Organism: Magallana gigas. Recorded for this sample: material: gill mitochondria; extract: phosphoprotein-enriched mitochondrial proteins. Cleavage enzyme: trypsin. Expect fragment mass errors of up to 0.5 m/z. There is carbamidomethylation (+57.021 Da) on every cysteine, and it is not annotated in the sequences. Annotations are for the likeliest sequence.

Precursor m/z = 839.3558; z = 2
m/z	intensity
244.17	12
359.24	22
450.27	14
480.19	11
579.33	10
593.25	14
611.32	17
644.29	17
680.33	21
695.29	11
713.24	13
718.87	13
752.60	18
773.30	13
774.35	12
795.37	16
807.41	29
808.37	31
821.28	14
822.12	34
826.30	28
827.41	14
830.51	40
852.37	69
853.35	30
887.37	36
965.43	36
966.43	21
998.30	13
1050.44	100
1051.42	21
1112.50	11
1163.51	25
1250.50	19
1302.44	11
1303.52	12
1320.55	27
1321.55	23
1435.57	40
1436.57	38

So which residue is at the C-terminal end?
R = arginine.

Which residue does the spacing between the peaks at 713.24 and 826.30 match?
Taking the difference yields 113.06, in agreement with leucine or isoleucine (L/I), residue mass 113.08.

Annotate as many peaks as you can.
450.27 y3+ +FQR, 579.33 y4+ +E, 680.33 y5+ +T, 795.37 y6+ +D, 852.37 y7+ +G, 965.43 y8+ +I, 1112.50 y9+ +M(+15.99), 752.60 y12++ +FDE, 713.24 b6+, 826.30 b7+ +I, 998.30 b9+ +GD, 695.29 b6-H2O+, 808.37 b7-H2O+, 830.51 precursor-H2O++, 827.41 b7+ isotope, 853.35 y7+ isotope, 966.43 y8+ isotope

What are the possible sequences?
SSFDEM(+15.99)IGDTEFQR - high

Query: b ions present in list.
b6, b7 and b9.

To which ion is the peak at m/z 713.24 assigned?
The peak at m/z 713.24 is b6+: the first 6 residues (SSFDEM), charge 1+.

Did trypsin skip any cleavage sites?
Zero missed sites.

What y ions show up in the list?
y3, y4, y5, y6, y7, y8, y9 and y12.